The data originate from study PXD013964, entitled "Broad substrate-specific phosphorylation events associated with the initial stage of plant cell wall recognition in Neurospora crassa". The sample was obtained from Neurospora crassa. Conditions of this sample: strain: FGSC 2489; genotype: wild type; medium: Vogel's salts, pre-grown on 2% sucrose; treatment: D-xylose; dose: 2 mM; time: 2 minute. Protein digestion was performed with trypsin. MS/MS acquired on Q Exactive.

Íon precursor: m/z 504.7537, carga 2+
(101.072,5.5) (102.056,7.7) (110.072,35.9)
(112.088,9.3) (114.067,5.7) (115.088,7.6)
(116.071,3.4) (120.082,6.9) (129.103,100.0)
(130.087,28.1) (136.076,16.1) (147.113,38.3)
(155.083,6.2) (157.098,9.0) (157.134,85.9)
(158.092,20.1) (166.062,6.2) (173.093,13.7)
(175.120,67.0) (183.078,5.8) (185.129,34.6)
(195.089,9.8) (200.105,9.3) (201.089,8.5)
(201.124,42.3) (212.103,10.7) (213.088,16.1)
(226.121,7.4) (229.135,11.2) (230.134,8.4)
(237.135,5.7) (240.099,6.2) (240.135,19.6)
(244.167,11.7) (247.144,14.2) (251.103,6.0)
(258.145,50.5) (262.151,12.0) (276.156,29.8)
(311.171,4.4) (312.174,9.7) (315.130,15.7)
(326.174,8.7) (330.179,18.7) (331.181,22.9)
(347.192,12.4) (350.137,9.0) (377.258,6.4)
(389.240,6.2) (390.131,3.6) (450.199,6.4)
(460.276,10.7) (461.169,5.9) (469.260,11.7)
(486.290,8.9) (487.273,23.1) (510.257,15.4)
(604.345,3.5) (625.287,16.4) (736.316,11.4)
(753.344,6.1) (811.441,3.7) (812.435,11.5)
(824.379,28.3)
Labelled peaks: 101.07 is imm(Q), 102.06 is imm(E), 129.10 is y1-18, 130.09 is y1-17, 136.08 is imm(Y), 147.11 is y1, 157.13 is a2, 185.13 is b2, 258.15 is y2-18, 276.16 is y2, 315.13 is int AQD, 347.19 is y3, 350.14 is int DYA, 510.26 is y4, 625.29 is y5, 736.32 is y6-17, 753.34 is y6, 824.38 is y7
Top candidate: ALAQDYAEK (confidence 99%)
PTMs: none
Molecular formula: C44H69N11O16
Theoretical neutral mass: 1007.4924 Da
Precursor mass error: +0.5 ppm
Bond coverage: 7 of 8
From protein: Probable hexaprenyl pyrophosphate synthase, mitochondrial (NCU02305, Q7S565)